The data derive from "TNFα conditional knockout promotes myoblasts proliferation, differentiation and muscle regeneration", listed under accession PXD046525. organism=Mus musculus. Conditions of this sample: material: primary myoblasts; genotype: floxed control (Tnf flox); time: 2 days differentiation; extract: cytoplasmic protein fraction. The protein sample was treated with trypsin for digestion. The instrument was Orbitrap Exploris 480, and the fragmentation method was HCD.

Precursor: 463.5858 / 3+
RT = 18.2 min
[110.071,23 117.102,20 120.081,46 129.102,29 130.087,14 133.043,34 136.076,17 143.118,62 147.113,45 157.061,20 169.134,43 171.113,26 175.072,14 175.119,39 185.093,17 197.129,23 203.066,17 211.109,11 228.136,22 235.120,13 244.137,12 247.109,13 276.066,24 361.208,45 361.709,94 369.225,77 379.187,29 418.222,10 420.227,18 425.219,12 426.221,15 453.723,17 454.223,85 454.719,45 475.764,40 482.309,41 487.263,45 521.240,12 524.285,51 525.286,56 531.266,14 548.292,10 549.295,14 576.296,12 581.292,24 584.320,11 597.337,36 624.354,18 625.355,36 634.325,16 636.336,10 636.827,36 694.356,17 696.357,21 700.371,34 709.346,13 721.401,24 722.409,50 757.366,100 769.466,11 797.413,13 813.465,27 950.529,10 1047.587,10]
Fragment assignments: y1 at 175.12; y4 at 487.26; y4++ at 244.14; y6 at 700.37; y7 at 813.47; y8 at 950.53; y8++ at 475.76; y9 at 1047.59; y9++ at 524.29; b2 at 228.14; b5 at 576.30; y11-H2O++ at 636.34; y11-NH3++ at 636.83; b2-NH3 at 211.11; Imm-H at 110.07
Rank 1: VQNPHLNVPSQR
Reliability: very strong, 99%
Competing matches: nothing close
Elemental formula: C59H97N21O18
Calculated monoisotopic mass: 1387.7320 Da
Precursor error: +2.5 ppm
Explained intensity: 21%
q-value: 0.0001
Species: Mus musculus
Order not shown by the fragments: V1-Q2, N7-V8, P9-Q11